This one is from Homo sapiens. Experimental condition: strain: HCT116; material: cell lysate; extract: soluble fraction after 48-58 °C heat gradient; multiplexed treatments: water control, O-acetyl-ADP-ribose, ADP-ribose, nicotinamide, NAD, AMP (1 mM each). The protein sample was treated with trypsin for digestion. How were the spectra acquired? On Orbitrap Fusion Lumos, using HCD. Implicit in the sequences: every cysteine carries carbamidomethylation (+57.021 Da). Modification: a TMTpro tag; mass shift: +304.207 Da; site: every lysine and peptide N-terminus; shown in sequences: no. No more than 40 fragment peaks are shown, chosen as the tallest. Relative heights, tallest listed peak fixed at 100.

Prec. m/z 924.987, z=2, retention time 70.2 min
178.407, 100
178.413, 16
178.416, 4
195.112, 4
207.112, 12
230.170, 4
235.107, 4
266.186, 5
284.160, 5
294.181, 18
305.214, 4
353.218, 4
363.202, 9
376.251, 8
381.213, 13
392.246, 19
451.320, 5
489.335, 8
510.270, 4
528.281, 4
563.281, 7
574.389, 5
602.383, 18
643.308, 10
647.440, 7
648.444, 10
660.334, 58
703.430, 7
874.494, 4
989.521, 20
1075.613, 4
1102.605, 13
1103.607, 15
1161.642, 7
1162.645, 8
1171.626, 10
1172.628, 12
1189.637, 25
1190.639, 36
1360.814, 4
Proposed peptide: SPITGNDLSPPVSFN
Est. probability: 99%
Runners-up: nothing close
Mods: only the fixed ones
Formula: C76[13C]7H130N18[15N]2O27
Calculated mass: 1847.9590 Da
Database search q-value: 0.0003
From protein: Glycine--tRNA ligase (GARS1, P41250)
Neutral mass: 1847.959 Da
Identified fragments: 284.160 = internal PVS, 294.181 = internal PPV, 305.214 = whole tag, 381.213 = internal SPPV, 392.246 = b1, 528.281 = internal PPVSF, 563.281 = y5, 574.389 = a3, 602.383 = b3, 643.308 = y6-NH3, 660.334 = y6, 703.430 = b4, 874.494 = b6, 989.521 = b7, 1102.605 = b8, 1103.607 = b8 iso1, 1161.642 = a9, 1162.645 = a9 iso1, 1171.626 = b9-H2O, 1172.628 = b9-H2O iso1, 1189.637 = b9, 1190.639 = b9 iso1